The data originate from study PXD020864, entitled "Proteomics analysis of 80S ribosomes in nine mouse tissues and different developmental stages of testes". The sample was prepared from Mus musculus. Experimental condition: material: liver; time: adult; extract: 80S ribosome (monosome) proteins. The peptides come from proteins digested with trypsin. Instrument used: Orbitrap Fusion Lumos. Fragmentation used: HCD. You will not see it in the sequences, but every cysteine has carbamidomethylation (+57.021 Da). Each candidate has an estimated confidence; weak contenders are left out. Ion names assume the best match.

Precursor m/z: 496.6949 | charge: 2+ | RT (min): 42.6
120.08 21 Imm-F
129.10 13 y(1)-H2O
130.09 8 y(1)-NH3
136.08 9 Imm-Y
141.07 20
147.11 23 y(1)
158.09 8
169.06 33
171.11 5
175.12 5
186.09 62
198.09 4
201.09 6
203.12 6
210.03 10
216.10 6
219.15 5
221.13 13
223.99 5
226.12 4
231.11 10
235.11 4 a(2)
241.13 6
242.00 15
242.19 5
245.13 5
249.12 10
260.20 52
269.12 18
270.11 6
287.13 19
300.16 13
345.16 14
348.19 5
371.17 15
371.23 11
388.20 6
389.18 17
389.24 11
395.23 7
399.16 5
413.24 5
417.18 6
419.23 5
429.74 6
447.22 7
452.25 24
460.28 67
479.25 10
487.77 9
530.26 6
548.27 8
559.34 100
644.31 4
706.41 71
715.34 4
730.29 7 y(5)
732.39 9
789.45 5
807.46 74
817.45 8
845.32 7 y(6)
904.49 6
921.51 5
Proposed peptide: FDMECYK, probability 90%
Modified residues: only the fixed ones
Formula: C43H61N9O14S2
Precursor mass error: -2.7 ppm
Bonds covered: 3 of 6
Organism: Mus musculus
Precursor neutral mass: 991.375 Da
Likely interfering peptide: ANTFVAELK [z=2] - b(2) 186.09, y(2) 260.20, b(3) 287.13, y(3) 389.24, y(4) 460.28, y(5) 559.34, y(6) 706.41, y(7) 807.46, y(8) 921.51